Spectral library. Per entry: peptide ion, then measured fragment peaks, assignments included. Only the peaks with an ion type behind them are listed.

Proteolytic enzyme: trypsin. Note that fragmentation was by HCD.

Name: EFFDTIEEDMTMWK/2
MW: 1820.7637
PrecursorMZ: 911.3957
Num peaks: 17
249.124 100 a2+
259.104 14 b2-H2O+
263.103 34 internal FD
277.120 39 b2+
333.192 46 y2+
346.141 31 internal FDT-H2O
364.149 26 internal FDT
464.235 29 y3+
565.284 25 y4+
622.250 25 b5-H2O+
696.329 17 y5+
811.345 23 y6+
940.384 20 y7+
1069.440 70 y8+
1182.522 30 y9+
1398.583 29 y11+
1545.653 18 y12+
Match confidence: 99%

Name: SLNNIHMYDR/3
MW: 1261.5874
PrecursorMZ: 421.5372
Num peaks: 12
136.076 53 imm. Y
158.095 12 y1-NH3+
173.129 100 a2+
175.121 16 y1+
201.124 8 b2+
361.158 20 y5++
453.209 11 y3+
523.229 12 y8-NH3++
531.744 11 y8++
584.252 24 y4+
721.309 37 y5+
834.391 8 y6+
Match confidence: 99%